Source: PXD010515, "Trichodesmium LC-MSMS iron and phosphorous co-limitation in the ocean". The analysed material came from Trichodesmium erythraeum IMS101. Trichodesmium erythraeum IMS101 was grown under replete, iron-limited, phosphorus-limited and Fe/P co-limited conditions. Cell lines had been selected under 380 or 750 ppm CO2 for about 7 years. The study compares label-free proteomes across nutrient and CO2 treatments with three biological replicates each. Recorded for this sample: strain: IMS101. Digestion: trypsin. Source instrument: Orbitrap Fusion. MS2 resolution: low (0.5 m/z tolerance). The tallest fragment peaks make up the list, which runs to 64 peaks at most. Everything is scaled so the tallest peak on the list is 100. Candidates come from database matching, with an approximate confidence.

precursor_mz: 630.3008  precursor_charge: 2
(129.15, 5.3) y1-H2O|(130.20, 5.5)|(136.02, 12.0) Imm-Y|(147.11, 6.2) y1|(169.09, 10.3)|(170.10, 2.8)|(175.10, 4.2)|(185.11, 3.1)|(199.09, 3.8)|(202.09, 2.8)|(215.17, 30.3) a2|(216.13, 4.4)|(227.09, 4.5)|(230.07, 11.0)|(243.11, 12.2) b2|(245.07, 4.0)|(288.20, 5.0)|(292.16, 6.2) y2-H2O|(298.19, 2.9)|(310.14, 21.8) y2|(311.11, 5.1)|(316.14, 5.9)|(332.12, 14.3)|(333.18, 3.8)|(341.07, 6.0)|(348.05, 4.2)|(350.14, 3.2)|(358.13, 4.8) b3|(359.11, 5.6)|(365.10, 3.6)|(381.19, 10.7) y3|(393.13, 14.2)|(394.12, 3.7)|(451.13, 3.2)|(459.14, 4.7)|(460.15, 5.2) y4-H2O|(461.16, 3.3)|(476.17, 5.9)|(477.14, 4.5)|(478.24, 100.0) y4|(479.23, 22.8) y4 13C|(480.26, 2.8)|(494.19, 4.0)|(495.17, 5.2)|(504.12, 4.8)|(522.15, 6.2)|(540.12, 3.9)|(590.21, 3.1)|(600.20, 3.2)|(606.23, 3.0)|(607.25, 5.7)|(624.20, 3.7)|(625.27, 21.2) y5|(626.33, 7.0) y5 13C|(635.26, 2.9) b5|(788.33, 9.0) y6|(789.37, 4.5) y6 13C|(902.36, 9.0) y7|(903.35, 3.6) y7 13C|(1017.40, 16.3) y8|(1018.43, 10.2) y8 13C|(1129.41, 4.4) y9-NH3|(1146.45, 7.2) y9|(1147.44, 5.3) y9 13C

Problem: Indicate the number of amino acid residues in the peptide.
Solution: Its length is 10 residues.

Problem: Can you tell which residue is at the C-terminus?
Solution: K = lysine.

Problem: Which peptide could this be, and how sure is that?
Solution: {"IEDNYFPAYK": "99%"}

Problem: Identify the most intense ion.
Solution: m/z 478.24 represents y4, namely the last 4 residues (PAYK), charge 1+.

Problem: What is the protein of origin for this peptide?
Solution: Glycosyl transferase, family 2 (Tery_2707, Q111C8), residues 40 to 49.

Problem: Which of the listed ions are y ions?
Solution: y1, y2, y3, y4, y5, y6, y7, y8 and y9.

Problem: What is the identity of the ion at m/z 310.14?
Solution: The peak at m/z 310.14 comes from y2, that is, the last 2 residues (YK), charge 1+.